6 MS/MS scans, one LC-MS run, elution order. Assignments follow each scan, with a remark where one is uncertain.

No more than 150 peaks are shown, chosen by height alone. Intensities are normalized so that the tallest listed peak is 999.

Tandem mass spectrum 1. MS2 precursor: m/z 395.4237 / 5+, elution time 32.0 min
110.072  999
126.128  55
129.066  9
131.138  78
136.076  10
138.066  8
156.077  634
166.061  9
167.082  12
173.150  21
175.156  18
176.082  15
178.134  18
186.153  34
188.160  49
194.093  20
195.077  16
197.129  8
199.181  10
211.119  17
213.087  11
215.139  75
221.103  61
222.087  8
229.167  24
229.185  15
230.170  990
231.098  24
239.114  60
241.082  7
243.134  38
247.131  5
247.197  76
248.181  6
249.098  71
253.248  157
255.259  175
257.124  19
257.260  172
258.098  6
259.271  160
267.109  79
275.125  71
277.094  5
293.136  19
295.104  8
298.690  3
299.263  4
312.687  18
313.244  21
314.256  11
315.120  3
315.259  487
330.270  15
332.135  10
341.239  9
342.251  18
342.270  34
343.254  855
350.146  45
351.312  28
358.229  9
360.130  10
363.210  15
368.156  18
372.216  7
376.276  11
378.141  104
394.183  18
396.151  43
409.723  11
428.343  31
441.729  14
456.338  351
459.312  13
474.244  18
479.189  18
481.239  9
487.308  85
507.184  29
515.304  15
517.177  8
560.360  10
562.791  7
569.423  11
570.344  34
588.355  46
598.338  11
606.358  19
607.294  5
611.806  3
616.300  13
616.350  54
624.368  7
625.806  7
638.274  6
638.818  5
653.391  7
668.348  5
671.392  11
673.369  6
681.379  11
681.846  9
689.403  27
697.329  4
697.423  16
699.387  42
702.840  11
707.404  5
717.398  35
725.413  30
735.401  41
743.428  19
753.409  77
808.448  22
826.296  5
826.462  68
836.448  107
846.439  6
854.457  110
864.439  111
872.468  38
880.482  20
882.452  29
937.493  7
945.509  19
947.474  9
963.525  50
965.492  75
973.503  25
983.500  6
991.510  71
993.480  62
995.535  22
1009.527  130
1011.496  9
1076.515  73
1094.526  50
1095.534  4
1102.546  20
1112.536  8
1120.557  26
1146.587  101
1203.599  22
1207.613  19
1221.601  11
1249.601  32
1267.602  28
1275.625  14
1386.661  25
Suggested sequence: (tmt)-ILLEEHEK(tmt)ETHH
How sure: near certain
Modified residues: a TMT 6/10/11-plex tag on the N-terminus and a TMT 6/10/11-plex tag on K8 | Theoretical neutral mass: 1972.0784 Da | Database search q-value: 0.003 | Neutral mass: 1972.082 Da
Fragment annotation: {"110.072": "immonium H", "126.128": "reporter ion", "131.138": "reporter ion", "138.066": "y_1-H2O", "156.077": "y_1", "211.119": "TH-CO internal", "213.087": "ET-H2O internal", "215.139": "LE-CO internal", "221.103": "TH-H2O internal", "230.170": "intact tag", "231.098": "ET internal", "239.114": "TH internal", "243.134": "LE internal", "249.098": "EH-H2O internal", "267.109": "EH internal", "275.125": "y_2-H2O", "293.136": "y_2", "315.259": "a_1", "343.254": "b_1", "350.146": "ETH-H2O internal", "368.156": "ETH internal", "378.141": "EEH-H2O internal", "396.151": "EEH internal", "428.343": "a_2", "456.338": "b_2", "459.312": "EK(tmt)-CO internal", "487.308": "EK(tmt) internal", "569.423": "b_3", "570.344": "K(tmt)ET-H2O internal", "588.355": "K(tmt)ET internal", "598.338": "EK(tmt)E-H2O internal", "606.358": "HEK(tmt)-H2O internal", "616.350": "EK(tmt)E internal", "624.368": "HEK(tmt) internal", "702.840": "y_9^2", "717.398": "EK(tmt)ET internal", "725.413": "K(tmt)ETH internal", "753.409": "EHEK(tmt) internal", "880.482": "y_5", "991.510": "y_6-H2O", "1009.527": "y_6", "1146.587": "y_7", "1275.625": "y_8", "1386.661": "y_9-H2O"}

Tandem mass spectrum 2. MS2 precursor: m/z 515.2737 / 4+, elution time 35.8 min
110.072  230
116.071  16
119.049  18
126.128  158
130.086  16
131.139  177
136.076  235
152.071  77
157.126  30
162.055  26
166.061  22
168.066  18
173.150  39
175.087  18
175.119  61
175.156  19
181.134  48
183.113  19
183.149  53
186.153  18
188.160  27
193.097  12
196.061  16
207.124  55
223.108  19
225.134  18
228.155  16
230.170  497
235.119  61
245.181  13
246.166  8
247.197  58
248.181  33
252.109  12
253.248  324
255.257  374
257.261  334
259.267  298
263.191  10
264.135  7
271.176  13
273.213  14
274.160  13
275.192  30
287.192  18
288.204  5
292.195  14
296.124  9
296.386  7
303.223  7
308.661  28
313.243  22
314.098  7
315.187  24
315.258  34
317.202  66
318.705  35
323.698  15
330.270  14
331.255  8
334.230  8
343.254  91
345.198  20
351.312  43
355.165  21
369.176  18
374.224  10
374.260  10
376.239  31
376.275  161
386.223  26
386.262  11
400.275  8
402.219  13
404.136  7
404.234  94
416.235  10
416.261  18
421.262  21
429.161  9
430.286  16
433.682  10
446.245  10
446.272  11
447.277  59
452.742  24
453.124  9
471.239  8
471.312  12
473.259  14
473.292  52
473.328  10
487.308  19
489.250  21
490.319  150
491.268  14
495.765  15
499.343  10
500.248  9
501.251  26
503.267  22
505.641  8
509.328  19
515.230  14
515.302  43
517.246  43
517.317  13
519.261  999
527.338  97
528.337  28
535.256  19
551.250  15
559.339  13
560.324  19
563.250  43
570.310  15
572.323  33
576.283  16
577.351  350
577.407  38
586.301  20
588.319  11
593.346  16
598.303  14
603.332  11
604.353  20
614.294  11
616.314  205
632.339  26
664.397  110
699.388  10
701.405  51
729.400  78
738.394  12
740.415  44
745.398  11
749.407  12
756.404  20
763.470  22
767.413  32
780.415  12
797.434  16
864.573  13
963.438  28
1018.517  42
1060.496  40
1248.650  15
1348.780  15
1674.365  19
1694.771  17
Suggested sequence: (tmt)-IPSHVPHPSEDSEQLR at M+1
How sure: very likely
Modified residues: a TMT 6/10/11-plex tag on the N-terminus | Theoretical neutral mass: 2056.0541 Da | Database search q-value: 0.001 | Neutral mass: 2057.066 Da (M+1 peak)
Fragment annotation: {"110.072": "immonium H", "126.128": "reporter ion", "131.139": "reporter ion", "175.119": "y_1", "230.170": "intact tag", "271.176": "y_2-NH3", "288.204": "y_2", "315.258": "a_1", "323.698": "b_4-H2O^2", "343.254": "b_1", "416.261": "y_3", "499.343": "a_3", "509.328": "b_3-H2O", "527.338": "b_3", "528.337": "b_3 isotope", "632.339": "y_5", "664.397": "b_4", "763.470": "b_5", "963.438": "y_8", "1060.496": "y_9"}

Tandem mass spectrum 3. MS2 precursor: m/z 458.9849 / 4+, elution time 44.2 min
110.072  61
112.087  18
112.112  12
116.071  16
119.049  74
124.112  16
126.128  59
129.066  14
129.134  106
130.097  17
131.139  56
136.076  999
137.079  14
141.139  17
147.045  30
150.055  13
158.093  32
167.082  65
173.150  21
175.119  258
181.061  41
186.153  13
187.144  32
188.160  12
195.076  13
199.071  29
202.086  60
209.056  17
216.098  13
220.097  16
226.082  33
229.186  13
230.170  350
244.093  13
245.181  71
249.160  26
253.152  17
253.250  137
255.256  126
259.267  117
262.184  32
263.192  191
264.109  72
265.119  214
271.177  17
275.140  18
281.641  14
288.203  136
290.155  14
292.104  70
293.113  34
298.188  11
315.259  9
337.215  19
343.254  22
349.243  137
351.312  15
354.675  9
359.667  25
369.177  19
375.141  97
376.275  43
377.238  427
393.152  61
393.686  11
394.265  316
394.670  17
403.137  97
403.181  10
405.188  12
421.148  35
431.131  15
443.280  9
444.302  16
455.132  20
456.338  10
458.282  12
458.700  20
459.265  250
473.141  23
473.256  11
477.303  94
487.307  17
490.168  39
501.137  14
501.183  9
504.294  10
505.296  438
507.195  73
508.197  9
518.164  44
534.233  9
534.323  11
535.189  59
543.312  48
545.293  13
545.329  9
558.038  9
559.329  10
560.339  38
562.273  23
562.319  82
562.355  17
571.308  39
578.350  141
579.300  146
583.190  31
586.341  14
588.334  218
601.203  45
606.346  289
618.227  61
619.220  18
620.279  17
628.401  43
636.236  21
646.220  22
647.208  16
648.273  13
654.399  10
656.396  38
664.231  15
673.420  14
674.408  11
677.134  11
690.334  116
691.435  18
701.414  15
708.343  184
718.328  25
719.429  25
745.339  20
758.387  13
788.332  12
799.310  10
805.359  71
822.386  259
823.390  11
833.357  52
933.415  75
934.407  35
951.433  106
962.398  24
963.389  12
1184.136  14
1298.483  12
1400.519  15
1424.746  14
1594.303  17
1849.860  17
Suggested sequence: (tmt)-FQTLYENEN(-nh3)GHIR
How sure: likely
Neutral mass: 1831.910 Da
Fragment annotation: {"110.072": "immonium H", "112.087": "immonium R-NH3", "126.128": "reporter ion", "129.134": "reporter ion", "131.139": "reporter ion", "136.076": "immonium Y", "137.079": "immonium Y isotope", "158.093": "y_1-NH3", "175.119": "y_1", "216.098": "EN-CO internal", "226.082": "EN-H2O internal", "230.170": "intact tag", "244.093": "EN internal", "265.119": "YE-CO internal", "271.177": "y_2-NH3", "281.641": "y_5-NH3^2", "288.203": "y_2", "290.155": "y_5^2", "292.104": "N(-nh3)GH internal", "293.113": "YE internal", "349.243": "a_1", "354.675": "y_6^2", "377.238": "b_1", "403.181": "y_7-NH3^2", "405.188": "N(-nh3)GHI internal", "421.148": "EN(-nh3)GH internal", "477.303": "a_2", "505.296": "b_2", "562.273": "y_5-NH3", "578.350": "a_3", "579.300": "y_5", "588.334": "b_3-H2O", "606.346": "b_3", "690.334": "y_6-H2O", "691.435": "a_4", "701.414": "b_4-H2O", "708.343": "y_6", "719.429": "b_4", "805.359": "y_7-NH3", "822.386": "y_7", "823.390": "y_7 isotope", "933.415": "y_8-H2O", "951.433": "y_8"}

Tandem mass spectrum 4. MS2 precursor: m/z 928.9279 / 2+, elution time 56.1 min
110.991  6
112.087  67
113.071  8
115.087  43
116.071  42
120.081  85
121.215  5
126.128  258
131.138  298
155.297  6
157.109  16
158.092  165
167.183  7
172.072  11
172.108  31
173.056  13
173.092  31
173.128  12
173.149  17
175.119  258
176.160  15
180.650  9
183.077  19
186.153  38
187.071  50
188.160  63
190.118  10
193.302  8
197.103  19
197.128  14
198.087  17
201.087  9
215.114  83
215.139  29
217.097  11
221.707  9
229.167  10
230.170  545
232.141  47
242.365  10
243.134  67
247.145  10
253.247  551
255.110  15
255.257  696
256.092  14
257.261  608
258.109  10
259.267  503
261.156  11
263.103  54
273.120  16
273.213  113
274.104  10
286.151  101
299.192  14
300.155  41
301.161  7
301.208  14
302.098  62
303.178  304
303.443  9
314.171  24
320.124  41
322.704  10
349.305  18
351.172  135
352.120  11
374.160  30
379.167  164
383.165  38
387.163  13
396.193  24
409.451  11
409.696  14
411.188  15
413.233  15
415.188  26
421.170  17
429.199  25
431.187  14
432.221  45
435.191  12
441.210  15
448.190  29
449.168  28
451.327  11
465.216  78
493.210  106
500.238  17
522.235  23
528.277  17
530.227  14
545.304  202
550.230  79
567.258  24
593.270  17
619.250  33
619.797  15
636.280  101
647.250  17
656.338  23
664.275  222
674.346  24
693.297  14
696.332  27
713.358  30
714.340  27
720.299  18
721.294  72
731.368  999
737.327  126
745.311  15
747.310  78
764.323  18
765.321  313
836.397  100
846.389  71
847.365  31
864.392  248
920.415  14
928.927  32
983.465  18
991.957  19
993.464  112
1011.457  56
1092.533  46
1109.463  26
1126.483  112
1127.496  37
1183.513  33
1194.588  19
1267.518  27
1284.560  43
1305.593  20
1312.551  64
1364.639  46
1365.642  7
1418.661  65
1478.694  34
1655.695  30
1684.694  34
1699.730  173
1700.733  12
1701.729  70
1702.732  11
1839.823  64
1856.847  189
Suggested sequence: [+229.1629]-C[+45.9877]NGNTVFDGELEAGR
How sure: very likely
Neutral mass: 1855.841 Da
Fragment annotation: {"112.087": "immonium R-NH3", "120.081": "immonium F", "126.128": "reporter ion", "131.138": "reporter ion", "157.109": "y_1-H2O", "158.092": "y_1-NH3", "172.072": "NG internal", "173.056": "DG internal", "173.092": "EA-CO internal", "175.119": "y_1", "183.077": "EA-H2O internal", "187.071": "GE internal", "201.087": "EA internal", "215.114": "y_2-NH3", "215.139": "EL-CO internal", "230.170": "intact tag", "232.141": "y_2", "243.134": "EL internal", "247.145": "VF internal", "255.110": "GNT-H2O internal", "258.109": "EAG internal", "263.103": "FD internal", "273.120": "GNT internal", "286.151": "y_3-NH3", "300.155": "GEL internal", "301.161": "GEL internal isotope", "302.098": "DGE internal", "303.178": "y_3", "314.171": "LEA internal", "320.124": "FDG internal", "351.172": "a_1", "379.167": "b_1", "387.163": "NGNT internal", "429.199": "GELE internal", "432.221": "y_4", "449.168": "FDGE internal", "465.216": "a_2", "493.210": "b_2", "522.235": "a_3", "528.277": "y_5-NH3", "545.304": "y_5", "550.230": "b_3", "636.280": "a_4", "647.250": "b_4-NH3", "656.338": "y_6-H2O", "664.275": "b_4", "674.346": "y_6", "713.358": "y_7-H2O", "714.340": "y_7-NH3", "731.368": "y_7", "737.327": "a_5", "747.310": "b_5-H2O", "765.321": "b_5", "836.397": "a_6", "846.389": "y_8", "847.365": "b_6-NH3", "864.392": "b_6", "920.415": "prec-NH3^2", "928.927": "prec^2", "983.465": "a_7", "993.464": "y_9", "1011.457": "b_7", "1092.533": "y_10", "1109.463": "b_8-NH3", "1126.483": "b_8", "1127.496": "b_8 isotope", "1183.513": "b_9", "1284.560": "a_10", "1312.551": "b_10", "1364.639": "y_13", "1365.642": "y_13 isotope", "1478.694": "y_14", "1856.847": "prec"}

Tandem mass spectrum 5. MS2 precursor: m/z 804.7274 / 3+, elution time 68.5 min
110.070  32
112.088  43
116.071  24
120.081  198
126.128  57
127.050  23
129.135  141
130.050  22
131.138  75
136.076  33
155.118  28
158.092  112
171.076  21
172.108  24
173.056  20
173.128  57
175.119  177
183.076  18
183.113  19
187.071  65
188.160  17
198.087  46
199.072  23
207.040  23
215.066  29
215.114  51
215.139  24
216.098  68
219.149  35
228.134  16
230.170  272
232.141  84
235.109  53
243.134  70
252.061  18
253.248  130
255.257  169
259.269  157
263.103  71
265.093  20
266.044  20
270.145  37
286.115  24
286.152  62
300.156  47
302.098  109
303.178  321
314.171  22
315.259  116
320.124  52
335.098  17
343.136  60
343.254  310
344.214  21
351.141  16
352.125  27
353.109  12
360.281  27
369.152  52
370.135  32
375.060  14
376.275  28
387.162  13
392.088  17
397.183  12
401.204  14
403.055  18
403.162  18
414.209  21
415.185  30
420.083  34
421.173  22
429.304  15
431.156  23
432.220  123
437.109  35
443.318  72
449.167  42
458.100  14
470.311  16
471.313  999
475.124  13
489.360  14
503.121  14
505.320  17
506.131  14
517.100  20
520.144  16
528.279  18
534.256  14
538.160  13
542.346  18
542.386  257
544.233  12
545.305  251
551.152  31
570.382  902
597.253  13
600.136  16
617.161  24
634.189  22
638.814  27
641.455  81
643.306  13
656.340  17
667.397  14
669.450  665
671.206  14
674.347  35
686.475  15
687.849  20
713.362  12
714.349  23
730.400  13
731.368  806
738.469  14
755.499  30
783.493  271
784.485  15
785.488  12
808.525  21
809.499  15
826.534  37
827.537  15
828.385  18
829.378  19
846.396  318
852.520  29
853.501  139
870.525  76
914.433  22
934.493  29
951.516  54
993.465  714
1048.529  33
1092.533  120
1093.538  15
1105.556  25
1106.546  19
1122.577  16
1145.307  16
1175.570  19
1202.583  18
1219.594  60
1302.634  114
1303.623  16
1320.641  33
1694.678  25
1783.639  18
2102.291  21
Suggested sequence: [+229.1629]-LQVVNC[+47.9847]NGNTVFDGELEAGR
How sure: toss-up
Neutral mass: 2411.160 Da
Fragment annotation: {"112.088": "immonium R-NH3", "120.081": "immonium F", "126.128": "reporter ion", "129.135": "reporter ion", "131.138": "reporter ion", "158.092": "y_1-NH3", "173.056": "DG internal", "175.119": "y_1", "187.071": "GE internal", "198.087": "NT-H2O internal", "215.114": "y_2-NH3", "215.139": "EL-CO internal", "216.098": "NT internal", "228.134": "QV internal", "230.170": "intact tag", "232.141": "y_2", "235.109": "FD-CO internal", "243.134": "EL internal", "263.103": "FD internal", "266.044": "NC[+47.9847] internal", "286.115": "NGN internal", "286.152": "y_3-NH3", "300.156": "GEL internal", "302.098": "DGE internal", "303.178": "y_3", "314.171": "LEA internal", "315.259": "a_1", "320.124": "FDG internal", "343.254": "b_1", "387.162": "NGNT internal", "414.209": "y_4-H2O", "415.185": "y_8-NH3^2", "432.220": "y_4", "437.109": "NC[+47.9847]NG internal", "443.318": "a_2", "449.167": "FDGE internal", "471.313": "b_2", "528.279": "y_5-NH3", "542.386": "a_3", "545.305": "y_5", "570.382": "b_3", "641.455": "a_4", "656.340": "y_6-H2O", "669.450": "b_4", "674.347": "y_6", "713.362": "y_7-H2O", "714.349": "y_7-NH3", "731.368": "y_7", "755.499": "a_5", "783.493": "b_5", "828.385": "y_8-H2O", "846.396": "y_8", "934.493": "b_6", "993.465": "y_9", "1048.529": "b_7", "1092.533": "y_10", "1093.538": "y_10 isotope", "1105.556": "b_8", "1175.570": "y_11-H2O", "1219.594": "b_9", "1302.634": "b_10-H2O", "1320.641": "b_10"}

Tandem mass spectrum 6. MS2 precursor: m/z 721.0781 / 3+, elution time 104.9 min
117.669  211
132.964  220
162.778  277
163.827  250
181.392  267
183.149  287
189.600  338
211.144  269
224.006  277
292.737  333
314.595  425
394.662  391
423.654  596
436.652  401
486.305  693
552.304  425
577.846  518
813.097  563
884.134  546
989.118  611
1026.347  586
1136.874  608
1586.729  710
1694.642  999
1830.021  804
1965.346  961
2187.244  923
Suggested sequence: (tmt)-TERESLGGLPLYQRTLP at M+2
How sure: toss-up
Neutral mass: 2160.212 Da (M+2 peak)
Fragment annotation: {"211.144": "y_2-H2O", "486.305": "y_4", "1830.021": "b_14"}

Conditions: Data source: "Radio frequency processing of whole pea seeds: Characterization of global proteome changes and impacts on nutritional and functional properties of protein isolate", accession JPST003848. The material is from Lathyrus oleraceus subsp. oleraceus. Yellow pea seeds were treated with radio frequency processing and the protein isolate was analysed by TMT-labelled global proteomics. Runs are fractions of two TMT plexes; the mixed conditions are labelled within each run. Sample conditions: material: seed protein isolate. Protein digestion was performed with trypsin. MS used: Q Exactive.